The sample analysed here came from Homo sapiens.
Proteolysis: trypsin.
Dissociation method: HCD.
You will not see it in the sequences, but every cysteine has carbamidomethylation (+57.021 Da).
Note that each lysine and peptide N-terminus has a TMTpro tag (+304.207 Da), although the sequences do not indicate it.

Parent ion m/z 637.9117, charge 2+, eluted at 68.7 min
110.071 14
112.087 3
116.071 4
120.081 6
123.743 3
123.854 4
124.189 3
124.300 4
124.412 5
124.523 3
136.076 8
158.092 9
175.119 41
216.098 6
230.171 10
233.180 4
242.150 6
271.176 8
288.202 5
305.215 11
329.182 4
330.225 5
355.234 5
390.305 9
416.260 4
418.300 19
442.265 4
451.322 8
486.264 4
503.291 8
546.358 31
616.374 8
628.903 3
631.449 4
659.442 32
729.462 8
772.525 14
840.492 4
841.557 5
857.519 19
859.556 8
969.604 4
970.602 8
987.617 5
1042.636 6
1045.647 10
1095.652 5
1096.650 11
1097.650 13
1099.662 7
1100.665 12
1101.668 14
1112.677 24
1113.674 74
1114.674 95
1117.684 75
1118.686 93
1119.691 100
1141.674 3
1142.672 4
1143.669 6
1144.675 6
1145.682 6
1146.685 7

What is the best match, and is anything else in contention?
LQLLSQIR
Assignment confidence: 0.99

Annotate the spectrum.
imm R-NH3 112.087
y1-NH3 158.092
y1 175.119
y2-NH3 271.176
y2 288.202
tag ion 305.215
internal LSQ 329.182
internal QLL 355.234
a1 390.305
y3 416.260
b1 418.300
internal QLLS 442.265
y4-NH3 486.264
y4 503.291
b2 546.358
y5 616.374
parent-H2O++ 628.903
a3 631.449
b3 659.442
y6 729.462
b4 772.525
y7-NH3 840.492
y7 857.519
b5 859.556
b6-H2O 969.604
b6 987.617

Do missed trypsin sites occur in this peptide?
It has none.

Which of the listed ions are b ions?
b1, b2, b3, b4, b5 and b6.